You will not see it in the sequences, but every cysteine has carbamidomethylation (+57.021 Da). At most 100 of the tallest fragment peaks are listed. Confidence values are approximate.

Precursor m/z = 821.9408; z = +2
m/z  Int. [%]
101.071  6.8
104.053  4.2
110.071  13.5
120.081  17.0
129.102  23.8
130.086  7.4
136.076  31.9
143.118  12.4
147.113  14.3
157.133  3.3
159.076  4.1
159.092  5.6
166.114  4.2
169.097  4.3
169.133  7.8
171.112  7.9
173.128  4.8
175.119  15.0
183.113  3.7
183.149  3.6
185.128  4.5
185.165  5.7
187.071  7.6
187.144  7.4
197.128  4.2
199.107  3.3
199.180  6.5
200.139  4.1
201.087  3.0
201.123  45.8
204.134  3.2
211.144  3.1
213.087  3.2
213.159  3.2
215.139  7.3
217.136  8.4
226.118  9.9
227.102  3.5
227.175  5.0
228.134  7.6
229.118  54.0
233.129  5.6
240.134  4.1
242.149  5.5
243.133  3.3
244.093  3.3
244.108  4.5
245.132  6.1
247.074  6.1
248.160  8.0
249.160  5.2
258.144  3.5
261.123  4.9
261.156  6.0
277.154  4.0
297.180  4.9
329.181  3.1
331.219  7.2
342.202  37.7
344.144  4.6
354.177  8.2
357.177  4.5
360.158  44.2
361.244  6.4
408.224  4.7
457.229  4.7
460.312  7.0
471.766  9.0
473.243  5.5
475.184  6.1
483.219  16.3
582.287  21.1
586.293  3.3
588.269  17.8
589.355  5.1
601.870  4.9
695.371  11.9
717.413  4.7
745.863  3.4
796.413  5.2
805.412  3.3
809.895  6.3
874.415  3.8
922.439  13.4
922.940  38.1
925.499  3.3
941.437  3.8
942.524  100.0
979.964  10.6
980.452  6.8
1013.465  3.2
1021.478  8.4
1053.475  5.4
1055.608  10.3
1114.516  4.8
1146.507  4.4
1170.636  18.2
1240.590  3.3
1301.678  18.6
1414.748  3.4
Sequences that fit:
* DIIMDIPQQEVITK | 99%
Mods: none | Formula: C72H123N17O24S | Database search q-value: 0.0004 | Observed mass: 1641.867 Da | Stretches of unproven order: D1-I2, P7-Q8
Labelled peaks: 942.524 y8+; 229.118 b2+; 201.123 a2+; 360.158 int IMD; 342.202 b3+; 129.102 y1-H2O+; 582.287 int PQQEV; 1301.678 y11+; 1170.636 y10+; 588.269 b5+; 483.219 int PQQE; 147.113 y1+; 695.371 int PQQEVI; 1055.608 y9+; 471.766 y8++; 354.177 int PQQ; 248.160 y2+; 130.086 y1-NH3+; 460.312 y4+; 101.071 imm Q; 361.244 y3+; 473.243 b4+; 589.355 y5+; 717.413 y6+; 357.177 int QEV; 104.053 imm M; 1414.748 y12+; 925.499 y8-NH3+

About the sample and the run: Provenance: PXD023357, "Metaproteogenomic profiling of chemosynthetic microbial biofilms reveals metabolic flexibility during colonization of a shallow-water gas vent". The sample: organism: microbial mat metagenome (Epsilon- and Gammaproteobacteria); material: filamentous microbial biofilm; setting: shallow-water marine gas vent, about 3 m depth; extract: total protein, Laemmli buffer and urea, in-gel trypsin digest; method: label-free nanoLC-MS/MS, C18, Q Exactive HF, data-dependent acquisition. The proteins were cleaved with trypsin.